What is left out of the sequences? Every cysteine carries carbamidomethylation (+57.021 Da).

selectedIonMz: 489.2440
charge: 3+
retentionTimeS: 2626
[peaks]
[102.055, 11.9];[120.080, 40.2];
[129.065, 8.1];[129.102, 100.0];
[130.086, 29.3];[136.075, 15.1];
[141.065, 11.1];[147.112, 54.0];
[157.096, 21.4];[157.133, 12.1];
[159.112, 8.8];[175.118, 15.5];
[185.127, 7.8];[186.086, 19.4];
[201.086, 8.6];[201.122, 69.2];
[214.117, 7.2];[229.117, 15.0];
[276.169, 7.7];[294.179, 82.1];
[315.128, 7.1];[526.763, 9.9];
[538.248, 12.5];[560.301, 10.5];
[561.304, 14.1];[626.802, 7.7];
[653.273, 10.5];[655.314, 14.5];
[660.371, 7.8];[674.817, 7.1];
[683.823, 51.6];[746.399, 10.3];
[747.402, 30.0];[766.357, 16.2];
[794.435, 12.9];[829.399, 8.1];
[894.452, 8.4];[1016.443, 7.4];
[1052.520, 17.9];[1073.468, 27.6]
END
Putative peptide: VGGAEGTKLDEDFK (prob. 99%)
Modifications: none
Elemental formula: C63H100N16O24
Precursor mass error: +0.4 ppm
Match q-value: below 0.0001
Taxon: Sparus aurata
Order taken from the database: A4-E5, G6-T7, E11-D12
Fragment matches:
mz,ion
129.102,a2
294.179,y2
201.122,LD-CO internal
147.112,y1
683.823,y13^2+
120.080,imm(F)
130.086,y1-NH3
157.096,b2
186.086,GGA internal
1052.520,y9
766.357,y6
229.117,LD internal
655.314,y12^2+
538.248,y4
102.055,imm(E)
653.273,y5
526.763,y9^2+
201.086,AE internal
894.452,y7
129.065,GA internal
276.169,y2-H2O
626.802,y11^2+
214.117,b3
674.817,y13-H2O^2+
315.128,GGAE internal

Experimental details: This one is from Sparus aurata. Sample details: material: skin mucus; treatment: hypoxia. Cleaved with trypsin. Spectra were acquired on Q Exactive.